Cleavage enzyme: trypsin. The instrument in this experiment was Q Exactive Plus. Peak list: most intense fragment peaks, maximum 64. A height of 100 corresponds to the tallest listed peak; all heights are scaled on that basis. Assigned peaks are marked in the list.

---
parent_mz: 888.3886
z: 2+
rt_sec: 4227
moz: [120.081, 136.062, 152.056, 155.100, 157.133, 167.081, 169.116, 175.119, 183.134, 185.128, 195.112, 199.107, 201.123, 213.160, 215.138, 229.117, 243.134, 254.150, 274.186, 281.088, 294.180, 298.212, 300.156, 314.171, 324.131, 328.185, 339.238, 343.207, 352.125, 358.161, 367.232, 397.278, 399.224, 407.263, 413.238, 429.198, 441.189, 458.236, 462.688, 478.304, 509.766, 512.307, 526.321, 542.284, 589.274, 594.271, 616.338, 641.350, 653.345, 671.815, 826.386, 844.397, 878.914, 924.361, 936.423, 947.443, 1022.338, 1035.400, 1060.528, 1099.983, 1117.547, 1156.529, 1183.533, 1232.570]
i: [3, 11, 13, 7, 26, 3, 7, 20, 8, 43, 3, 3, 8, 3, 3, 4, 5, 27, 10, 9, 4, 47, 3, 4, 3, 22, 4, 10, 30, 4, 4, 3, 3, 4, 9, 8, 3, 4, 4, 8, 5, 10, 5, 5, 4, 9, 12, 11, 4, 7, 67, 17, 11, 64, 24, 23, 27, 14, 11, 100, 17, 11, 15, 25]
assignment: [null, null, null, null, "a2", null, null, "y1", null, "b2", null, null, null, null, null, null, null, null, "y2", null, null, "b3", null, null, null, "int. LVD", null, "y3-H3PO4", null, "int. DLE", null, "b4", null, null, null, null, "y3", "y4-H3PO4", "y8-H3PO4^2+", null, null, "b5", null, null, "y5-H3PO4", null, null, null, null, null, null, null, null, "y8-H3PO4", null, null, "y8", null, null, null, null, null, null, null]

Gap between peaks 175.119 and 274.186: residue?
Gap of 99.067 observed, consistent with residue mass 99.068 for valine (V).

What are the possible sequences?
  AILVDLEPGT(ph)MDS(ph)VR (99%)